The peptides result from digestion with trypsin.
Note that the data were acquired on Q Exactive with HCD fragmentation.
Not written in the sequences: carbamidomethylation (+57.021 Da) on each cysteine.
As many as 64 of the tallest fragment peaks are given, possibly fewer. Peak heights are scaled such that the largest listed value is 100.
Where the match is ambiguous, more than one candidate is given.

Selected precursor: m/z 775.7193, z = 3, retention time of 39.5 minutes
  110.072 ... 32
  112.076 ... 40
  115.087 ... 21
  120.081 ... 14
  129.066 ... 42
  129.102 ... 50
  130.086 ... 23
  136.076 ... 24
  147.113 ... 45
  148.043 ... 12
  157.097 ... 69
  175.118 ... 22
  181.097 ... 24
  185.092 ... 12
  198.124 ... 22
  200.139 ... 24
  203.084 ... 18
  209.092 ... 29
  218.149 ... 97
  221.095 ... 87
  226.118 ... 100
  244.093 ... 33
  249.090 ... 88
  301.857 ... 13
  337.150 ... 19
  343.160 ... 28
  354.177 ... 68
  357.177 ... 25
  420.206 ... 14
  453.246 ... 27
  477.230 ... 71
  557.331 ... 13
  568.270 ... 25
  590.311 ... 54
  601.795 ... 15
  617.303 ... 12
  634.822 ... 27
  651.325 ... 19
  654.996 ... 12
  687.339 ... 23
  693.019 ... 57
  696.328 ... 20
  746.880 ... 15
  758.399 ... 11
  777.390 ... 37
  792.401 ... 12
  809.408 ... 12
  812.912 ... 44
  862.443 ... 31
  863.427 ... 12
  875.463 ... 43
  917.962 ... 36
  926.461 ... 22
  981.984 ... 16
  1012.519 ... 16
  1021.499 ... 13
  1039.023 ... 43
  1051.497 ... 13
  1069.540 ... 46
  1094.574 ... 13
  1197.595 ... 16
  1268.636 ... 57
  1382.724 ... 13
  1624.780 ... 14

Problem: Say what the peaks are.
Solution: [(147.113, "y1"), (218.149, "y2"), (420.206, "y4"), (477.230, "y5"), (590.311, "y6"), (875.463, "y8"), (1012.519, "y9"), (1069.540, "y10"), (1197.595, "y11"), (1268.636, "y12"), (634.822, "y12^2+"), (1624.780, "y15"), (812.912, "y15^2+"), (862.443, "y16^2+"), (926.461, "y17^2+"), (1039.023, "y19^2+"), (693.019, "y19^3+"), (249.090, "b2"), (129.102, "y1-18"), (130.086, "y1-17"), (200.139, "y2-18"), (746.880, "y14-17^2+"), (917.962, "y17-17^2+"), (981.984, "y18-17^2+"), (185.092, "b2-64"), (221.095, "a2"), (198.124, "int. PQ-28"), (226.118, "int. PQ"), (244.093, "int. DQ"), (343.160, "int. QVD"), (354.177, "int. PQQ"), (357.177, "int. DQI"), (453.246, "int. PQQV"), (568.270, "int. PQQVD"), (696.328, "int. PQQVDQ"), (110.072, "H immonium")]

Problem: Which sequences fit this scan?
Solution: M[Oxidation]TPQQVDQIAQGHVWLGSDAK
Confidence: 0.99